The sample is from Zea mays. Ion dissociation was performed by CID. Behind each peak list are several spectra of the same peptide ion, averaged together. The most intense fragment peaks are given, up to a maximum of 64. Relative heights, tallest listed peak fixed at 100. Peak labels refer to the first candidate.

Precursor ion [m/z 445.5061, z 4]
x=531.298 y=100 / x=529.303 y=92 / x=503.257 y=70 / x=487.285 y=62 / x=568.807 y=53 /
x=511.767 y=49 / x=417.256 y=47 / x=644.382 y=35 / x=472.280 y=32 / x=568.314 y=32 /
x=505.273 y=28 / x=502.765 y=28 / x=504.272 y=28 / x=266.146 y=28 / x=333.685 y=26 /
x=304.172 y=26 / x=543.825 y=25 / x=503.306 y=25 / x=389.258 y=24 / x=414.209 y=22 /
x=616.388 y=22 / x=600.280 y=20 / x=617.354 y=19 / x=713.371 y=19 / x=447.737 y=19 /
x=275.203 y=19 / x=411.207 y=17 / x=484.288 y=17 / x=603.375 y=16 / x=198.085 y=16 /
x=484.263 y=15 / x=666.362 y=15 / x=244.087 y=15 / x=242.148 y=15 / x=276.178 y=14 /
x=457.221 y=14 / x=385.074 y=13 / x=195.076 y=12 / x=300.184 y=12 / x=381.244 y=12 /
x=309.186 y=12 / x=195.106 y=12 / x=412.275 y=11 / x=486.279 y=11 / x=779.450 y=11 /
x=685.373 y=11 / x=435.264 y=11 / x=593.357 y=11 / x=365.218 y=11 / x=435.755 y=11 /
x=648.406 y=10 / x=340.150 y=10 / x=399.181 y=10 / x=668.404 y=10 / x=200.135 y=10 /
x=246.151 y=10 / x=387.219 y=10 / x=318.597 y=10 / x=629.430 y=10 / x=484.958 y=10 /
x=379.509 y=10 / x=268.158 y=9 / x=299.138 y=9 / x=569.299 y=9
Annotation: 472.280: y4; 529.303: y5 +G; 666.362: y6 +H; 333.685: y6(2+); 779.450: y7 +L; 447.737: y8(2+) +D; 511.767: y9(2+) +Q; 568.314: y10(2+) +L; 304.172: b2 +RF; 417.256: b3 +L; 531.298: b4 +N; 644.382: b5 +I; 502.765: y9-H2O(2+); 503.257: y9-NH3(2+); 276.178: a2; 389.258: a3; 503.306: a4; 616.388: a5; 242.148: internal-LQ; 244.087: internal-QD
What it could be:
#1 RFLNILQDLHGPSLR, 99%
Molecular formula: C80H131N25O21
Calculated mass: 1777.9951 Da
Explained intensity: 50%
Cleavages seen: 10 of 14
Protein's organism: Zea mays
Residues whose order the peaks leave open: R1-F2, P12-R15